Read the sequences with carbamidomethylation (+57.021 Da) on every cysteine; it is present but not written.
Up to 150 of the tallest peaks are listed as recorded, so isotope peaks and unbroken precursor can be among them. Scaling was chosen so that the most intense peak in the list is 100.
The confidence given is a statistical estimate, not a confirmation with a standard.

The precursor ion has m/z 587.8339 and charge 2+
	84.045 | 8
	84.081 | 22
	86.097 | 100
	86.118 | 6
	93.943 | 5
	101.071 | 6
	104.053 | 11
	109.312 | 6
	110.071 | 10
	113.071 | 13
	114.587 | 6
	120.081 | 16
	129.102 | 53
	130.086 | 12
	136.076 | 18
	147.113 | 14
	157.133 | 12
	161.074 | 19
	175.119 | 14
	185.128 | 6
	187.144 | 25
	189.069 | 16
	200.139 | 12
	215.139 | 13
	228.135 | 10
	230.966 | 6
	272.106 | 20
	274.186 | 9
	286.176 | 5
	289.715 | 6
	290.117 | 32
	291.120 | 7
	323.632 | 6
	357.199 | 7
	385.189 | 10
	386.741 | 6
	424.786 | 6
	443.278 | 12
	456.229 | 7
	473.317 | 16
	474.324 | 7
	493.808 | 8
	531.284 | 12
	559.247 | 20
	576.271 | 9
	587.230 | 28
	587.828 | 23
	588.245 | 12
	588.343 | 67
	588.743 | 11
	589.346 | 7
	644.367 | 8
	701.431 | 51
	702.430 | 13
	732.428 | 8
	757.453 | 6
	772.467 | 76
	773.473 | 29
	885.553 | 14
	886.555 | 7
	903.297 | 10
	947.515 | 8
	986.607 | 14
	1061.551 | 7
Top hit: GMTLAIDAVRK, 99%
Mods: none | Formula: C50H91N15O15S | Calculated mass: 1173.6540 Da | Error: -0.6 ppm | Matched intensity: 61% | Bond coverage: 6 of 10 | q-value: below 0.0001 | Protein's organism: Bacillus atrophaeus | Neutral mass: 1173.653 Da | Order not fixed by the main ion series: G1-M2, I6-D7, A8-R10
Peak assignments: 147.113: y1 +K | 473.317: y4 +AVR | 701.431: y6 +ID | 772.467: y7 +A | 386.741: y7++ | 885.553: y8 +L | 443.278: y8++ | 986.607: y9 +T | 493.808: y9++ | 189.069: b2 +GM | 290.117: b3 +T | 129.102: y1-H2O | 130.086: y1-NH3 | 272.106: b3-H2O | 385.189: b4-H2O | 456.229: b5-H2O | 161.074: a2 | 157.133: int. LA-CO | 185.128: int. LA | 187.144: int. TL-CO | 215.139: int. TL | 286.176: int. TLA | 84.081: imm(K-NH3) | 86.097: imm(L/I) | 104.053: imm(M) | 291.120: b3 iso1 | 474.324: y4 iso1 | 702.430: y6 iso1 | 773.473: y7 iso1 | 886.555: y8 iso1

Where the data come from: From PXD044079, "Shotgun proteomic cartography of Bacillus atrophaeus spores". Derived from Bacillus atrophaeus ATCC 9372. The sample: strain: ATCC 9372; material: spores; extract: SDS-PAGE single band, trypsin digest. The peptides result from digestion with trypsin. The experiment used Q Exactive HF as its mass spectrometer.